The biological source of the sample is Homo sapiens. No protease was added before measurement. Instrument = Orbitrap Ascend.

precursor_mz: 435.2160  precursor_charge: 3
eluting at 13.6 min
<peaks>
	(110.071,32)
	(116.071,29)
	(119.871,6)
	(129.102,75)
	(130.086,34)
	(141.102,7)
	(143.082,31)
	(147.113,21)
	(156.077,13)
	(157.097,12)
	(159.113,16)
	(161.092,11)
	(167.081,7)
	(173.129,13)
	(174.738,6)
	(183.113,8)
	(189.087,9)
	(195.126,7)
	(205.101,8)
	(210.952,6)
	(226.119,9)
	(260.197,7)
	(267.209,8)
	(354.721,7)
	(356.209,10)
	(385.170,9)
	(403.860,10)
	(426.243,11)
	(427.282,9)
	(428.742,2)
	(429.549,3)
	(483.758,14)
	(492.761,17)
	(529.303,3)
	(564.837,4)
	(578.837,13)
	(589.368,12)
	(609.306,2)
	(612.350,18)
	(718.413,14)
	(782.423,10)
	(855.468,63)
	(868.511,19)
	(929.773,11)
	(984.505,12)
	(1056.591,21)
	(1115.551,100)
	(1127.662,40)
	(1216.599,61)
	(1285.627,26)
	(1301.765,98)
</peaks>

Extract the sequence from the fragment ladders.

The precursor appears at m/z 435.2160 with charge 3+; its neutral mass is 1302.626 Da.

y ladder from the C-terminus, baseline water + proton = 19.018:
y1 147.113: +128.095 = K
y2 260.197: +113.084 = L/I
y(n) 718.413: +458.216 = a gap, not read here
y(n) 855.468: +137.055 = H
y(n) 984.505: +129.037 = E
y(n) 1115.551: +131.046 = M
y(n) 1216.599: +101.048 = T
How far from the last y ion to MH+? 87.03 = S

That gives STMEH[gap 458.216]LK; these steps do not settle the rest. Mass does not tell L from I, so L stands for either.

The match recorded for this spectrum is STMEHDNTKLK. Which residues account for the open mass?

Gap 458.216 -> DNTK (458.213)
The whole peptide comes to 1302.624 Da, against 1302.626 measured.

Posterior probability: 99%
Marked peaks: Imm-H (110.071), y1-18 (129.102), y1-17 (130.086), y1 (147.113), a2 (161.092), b2 (189.087), y2 (260.197), y8-18^2+ (483.758), y8^2+ (492.761), y6 (718.413), y7 (855.468), y8 (984.505), y9 (1115.551), y10 (1216.599)